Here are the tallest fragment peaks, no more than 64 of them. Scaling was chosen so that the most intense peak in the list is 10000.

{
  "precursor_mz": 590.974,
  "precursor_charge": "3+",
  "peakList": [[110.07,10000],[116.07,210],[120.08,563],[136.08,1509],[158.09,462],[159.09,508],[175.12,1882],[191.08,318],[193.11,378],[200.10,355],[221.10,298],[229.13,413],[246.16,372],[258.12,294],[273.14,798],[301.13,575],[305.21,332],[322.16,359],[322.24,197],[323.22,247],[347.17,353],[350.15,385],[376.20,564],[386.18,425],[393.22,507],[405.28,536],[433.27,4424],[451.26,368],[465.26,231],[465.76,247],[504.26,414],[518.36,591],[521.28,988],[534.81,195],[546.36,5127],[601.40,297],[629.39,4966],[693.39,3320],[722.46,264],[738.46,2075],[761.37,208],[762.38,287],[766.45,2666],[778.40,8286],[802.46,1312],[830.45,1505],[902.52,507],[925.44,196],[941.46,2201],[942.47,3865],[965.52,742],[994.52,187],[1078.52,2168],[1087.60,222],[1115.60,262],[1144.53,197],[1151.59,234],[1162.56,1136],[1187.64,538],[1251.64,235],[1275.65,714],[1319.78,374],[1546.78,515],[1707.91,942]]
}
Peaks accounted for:
| m/z | ion |
|---|---|
| 175.12 | y1+ |
| 246.16 | y2+ |
| 393.22 | y3+ |
| 521.28 | y4+ |
| 778.40 | y6+ |
| 941.46 | y7+ |
| 1078.52 | y8+ |
| 433.27 | b1+ |
| 546.36 | b2+ |
| 693.39 | b3+ |
| 830.45 | b4+ |
| 158.09 | y1-NH3+ |
| 229.13 | y2-NH3+ |
| 376.20 | y3-NH3+ |
| 504.26 | y4-NH3+ |
| 761.37 | y6-NH3+ |
| 629.39 | b3-CH4SO+ |
| 766.45 | b4-CH4SO+ |
| 1115.60 | b6-CH4SO+ |
| 1162.56 | b6-NH3+ |
| 405.28 | a1+ |
| 518.36 | a2+ |
| 802.46 | a4+ |
| 200.10 | internal AQ |
| 258.12 | internal WA |
| 273.14 | internal HY-CO |
| 301.13 | internal HY |
| 322.16 | internal YW-CO |
| 347.17 | internal AQF |
| 350.15 | internal YW |
| 386.18 | internal WAQ |
| 110.07 | immonium H |
| 120.08 | immonium F |
| 136.08 | immonium Y |
| 159.09 | immonium W |
| 305.21 | whole tag |
Potential peptides: {"[TMTpro]-QLM[Oxidation]HYWAQFAR": 0.99}
Mods: a TMTpro tag on the N-terminus and oxidation on M3 | Share of listed intensity explained: 80% | Source protein: Carboxylic ester hydrolase (LOC103053034, A0A9F2RCQ7) | Residues: 484-494 | Species: Python bivittatus | Neutral mass: 1769.900 Da | Order not shown by the fragments: W6-A7

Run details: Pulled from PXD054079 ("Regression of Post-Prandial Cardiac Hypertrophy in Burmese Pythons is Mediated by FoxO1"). Sample organism: Python bivittatus. The sample: material: heart ventricle tissue; mixed: pooled feeding timepoints (TMT multiplex). enzyme=trypsin. Instrument of acquisition: Q Exactive HF-X. Charge deconvolution was applied to those fragments whose charge was readable.